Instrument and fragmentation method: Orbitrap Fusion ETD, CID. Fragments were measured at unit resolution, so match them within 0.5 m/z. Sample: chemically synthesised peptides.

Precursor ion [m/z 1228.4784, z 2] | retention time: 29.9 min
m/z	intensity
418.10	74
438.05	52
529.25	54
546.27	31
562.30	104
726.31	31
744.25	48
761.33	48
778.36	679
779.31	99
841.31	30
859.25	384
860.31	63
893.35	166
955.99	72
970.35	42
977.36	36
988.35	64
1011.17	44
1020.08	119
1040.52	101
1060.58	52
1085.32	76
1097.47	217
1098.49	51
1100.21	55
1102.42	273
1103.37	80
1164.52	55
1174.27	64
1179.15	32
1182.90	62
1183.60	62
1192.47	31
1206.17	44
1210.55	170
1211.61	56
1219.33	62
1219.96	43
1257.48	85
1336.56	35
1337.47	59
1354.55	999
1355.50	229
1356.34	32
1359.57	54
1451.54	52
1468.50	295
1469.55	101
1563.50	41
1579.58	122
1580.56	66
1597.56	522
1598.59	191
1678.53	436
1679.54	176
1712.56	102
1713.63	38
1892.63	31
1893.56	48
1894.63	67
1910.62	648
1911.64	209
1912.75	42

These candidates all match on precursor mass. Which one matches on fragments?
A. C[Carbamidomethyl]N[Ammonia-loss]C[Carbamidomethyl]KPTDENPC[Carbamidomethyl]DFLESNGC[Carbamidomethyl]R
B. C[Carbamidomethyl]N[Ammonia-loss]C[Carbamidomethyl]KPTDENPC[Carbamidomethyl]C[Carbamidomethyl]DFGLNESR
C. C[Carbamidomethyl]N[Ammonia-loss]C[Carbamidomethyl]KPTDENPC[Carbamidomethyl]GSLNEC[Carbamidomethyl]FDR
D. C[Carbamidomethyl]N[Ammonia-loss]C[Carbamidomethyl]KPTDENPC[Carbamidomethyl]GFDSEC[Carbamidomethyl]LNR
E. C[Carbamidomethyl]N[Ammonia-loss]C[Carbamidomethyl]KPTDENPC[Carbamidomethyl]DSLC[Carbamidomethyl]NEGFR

D, which is C[Carbamidomethyl]N[Ammonia-loss]C[Carbamidomethyl]KPTDENPC[Carbamidomethyl]GFDSEC[Carbamidomethyl]LNR. A count of matched b and y ions gives 17 for A, 17 for B, 19 for C, 24 for D and 17 for E.

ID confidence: 0.90
Fragment matches: {"562.30": "y4", "778.36": "y6", "893.35": "y7", "1040.52": "y8", "1097.47": "y9", "1257.48": "y10", "1354.55": "y11", "1468.50": "y12", "1597.56": "y13", "1712.56": "y14", "1910.62": "y16", "955.99": "y16^2", "1020.08": "y17^2", "418.10": "b3", "546.27": "b4", "744.25": "b6", "859.25": "b7", "988.35": "b8", "1102.42": "b9", "1359.57": "b11", "1563.50": "b13", "1678.53": "b14", "1894.63": "b16", "761.33": "y6-NH3", "1336.56": "y11-H2O", "1337.47": "y11-NH3", "1451.54": "y12-NH3", "1579.58": "y13-H2O", "529.25": "b4-NH3", "726.31": "b6-H2O", "841.31": "b7-H2O", "970.35": "b8-H2O", "1085.32": "b9-NH3", "779.31": "y6 M+1", "860.31": "b7 M+1", "1098.49": "y9 M+1", "1103.37": "b9 M+1", "1355.50": "y11 M+1", "1469.55": "y12 M+1", "1598.59": "y13 M+1", "1679.54": "b14 M+1", "1713.63": "y14 M+1", "1911.64": "y16 M+1"}